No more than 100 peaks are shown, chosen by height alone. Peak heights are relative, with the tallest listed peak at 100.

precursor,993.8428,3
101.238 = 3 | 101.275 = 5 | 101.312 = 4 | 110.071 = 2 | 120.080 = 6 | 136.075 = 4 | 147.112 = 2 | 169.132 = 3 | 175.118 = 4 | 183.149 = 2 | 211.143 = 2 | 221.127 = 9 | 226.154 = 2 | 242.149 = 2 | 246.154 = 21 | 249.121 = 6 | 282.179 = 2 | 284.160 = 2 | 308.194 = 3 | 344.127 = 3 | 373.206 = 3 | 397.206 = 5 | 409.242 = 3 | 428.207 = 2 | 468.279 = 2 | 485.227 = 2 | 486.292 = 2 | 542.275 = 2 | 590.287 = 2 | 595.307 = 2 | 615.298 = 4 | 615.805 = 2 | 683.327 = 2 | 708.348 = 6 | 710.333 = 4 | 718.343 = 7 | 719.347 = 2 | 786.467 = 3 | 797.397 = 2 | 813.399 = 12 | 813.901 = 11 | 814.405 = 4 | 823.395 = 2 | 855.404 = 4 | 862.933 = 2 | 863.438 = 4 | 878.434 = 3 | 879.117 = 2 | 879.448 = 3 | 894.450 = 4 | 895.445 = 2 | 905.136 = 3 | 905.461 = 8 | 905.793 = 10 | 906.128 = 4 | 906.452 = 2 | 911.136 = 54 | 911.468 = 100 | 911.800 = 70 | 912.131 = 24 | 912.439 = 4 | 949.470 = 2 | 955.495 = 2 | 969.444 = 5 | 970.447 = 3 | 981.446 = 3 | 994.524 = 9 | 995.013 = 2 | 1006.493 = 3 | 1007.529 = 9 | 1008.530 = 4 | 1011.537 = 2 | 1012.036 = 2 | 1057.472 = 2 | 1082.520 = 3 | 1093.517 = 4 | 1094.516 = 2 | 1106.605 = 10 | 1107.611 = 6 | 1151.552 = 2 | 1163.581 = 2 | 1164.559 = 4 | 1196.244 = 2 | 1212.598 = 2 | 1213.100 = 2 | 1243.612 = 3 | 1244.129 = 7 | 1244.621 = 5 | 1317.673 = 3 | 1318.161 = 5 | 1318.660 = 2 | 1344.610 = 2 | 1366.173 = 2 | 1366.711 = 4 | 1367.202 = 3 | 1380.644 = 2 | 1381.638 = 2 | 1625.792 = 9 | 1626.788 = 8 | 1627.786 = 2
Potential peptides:
1. TFPPLTGEDLALVPLADFINHGAAASDAR (prob. 0.99)
Matched intensity: 67%
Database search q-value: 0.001
Neutral mass: 2978.507 Da
Stretches of unproven order: T1-F2, P4-L5, T6-D9, L10-L12, P14-A16, G22-A23, A24-D27
Labelled peaks:
immonium H	110.071
immonium F	120.080
y1+	175.118
a2+	221.127
y2+	246.154
b2+	249.121
int. PLA	282.179
int. PPL	308.194
int. PLAD	397.206
int. PPLT	409.242
y9++	428.207
y10++	485.227
y6+	590.287
int. PPLTGE	595.307
y12++	615.298
y12++ isotope	615.805
y8+	718.343
y8+ isotope	719.347
y16++	813.399
y16++ isotope	813.901
y16++ 2nd isotope	814.405
y9+	855.404
y17++	862.933
y17++ isotope	863.438
y27+++	911.136
y27+++ isotope	911.468
y27+++ 2nd isotope	911.800
y27+++ 3rd isotope	912.131
y10+	969.444
y10+ isotope	970.447
y20++	1011.537
y20++ isotope	1012.036
y11+	1082.520
y24++	1212.598
y24++ isotope	1213.100
y26++	1317.673
y13+	1344.610
y16+	1625.792
y16+ isotope	1626.788
y16+ 2nd isotope	1627.786

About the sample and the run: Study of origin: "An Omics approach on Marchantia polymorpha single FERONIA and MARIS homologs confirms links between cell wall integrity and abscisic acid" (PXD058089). Sampled organism(s): Marchantia polymorpha. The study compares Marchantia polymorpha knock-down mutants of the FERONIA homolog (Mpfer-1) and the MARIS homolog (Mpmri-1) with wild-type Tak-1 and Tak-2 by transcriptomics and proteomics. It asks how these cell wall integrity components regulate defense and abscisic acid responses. Conditions of this sample: run type: fraction series; material: thallus with rhizoids; pooled conditions: Tak-1, Tak-2, Mpfer-1, Mpmri-1; extract: strong cation exchange fractionation; fraction: SCX fraction 8. Digestion of the proteins employed trypsin. Setup: Q Exactive Plus, HCD.